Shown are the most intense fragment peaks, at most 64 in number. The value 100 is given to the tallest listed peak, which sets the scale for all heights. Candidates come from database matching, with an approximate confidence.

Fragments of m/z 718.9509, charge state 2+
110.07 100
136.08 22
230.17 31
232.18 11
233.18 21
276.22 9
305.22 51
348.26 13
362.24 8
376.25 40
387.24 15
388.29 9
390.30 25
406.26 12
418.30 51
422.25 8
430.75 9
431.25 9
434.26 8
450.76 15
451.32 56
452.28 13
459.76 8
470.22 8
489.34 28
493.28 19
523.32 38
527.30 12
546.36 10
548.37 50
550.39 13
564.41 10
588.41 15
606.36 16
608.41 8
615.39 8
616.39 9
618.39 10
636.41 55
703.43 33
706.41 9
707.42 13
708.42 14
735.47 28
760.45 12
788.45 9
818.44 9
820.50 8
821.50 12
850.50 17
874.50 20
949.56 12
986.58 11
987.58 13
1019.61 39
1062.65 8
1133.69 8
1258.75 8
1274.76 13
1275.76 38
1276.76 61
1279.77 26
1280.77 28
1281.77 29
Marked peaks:
451.32 → y1
418.30 → b1
305.22 → whole tag
1019.61 → y7
390.30 → a1
987.58 → b7 isotope
550.39 → y2
760.45 → a5
986.58 → b7
788.45 → b5
Interpretation: (tmtpro)-LPSGEVVK(tmtpro) 95%
Modified residues: a TMTpro tag on the N-terminus and a TMTpro tag on K8
Molecular formula: C53[13C]14H115N11[15N]4O18
Error: -1.6 ppm
Matched intensity: 21%
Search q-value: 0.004
Protein match: E1A-binding protein p400 (EP400, Q96L91)
Residues whose order the peaks leave open: P2-E5

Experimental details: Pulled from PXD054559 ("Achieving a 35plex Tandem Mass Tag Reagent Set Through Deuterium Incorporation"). The material is from Homo sapiens. Sample conditions: material: cells. Proteins were proteolysed with trypsin. Peptides were fragmented with HCD.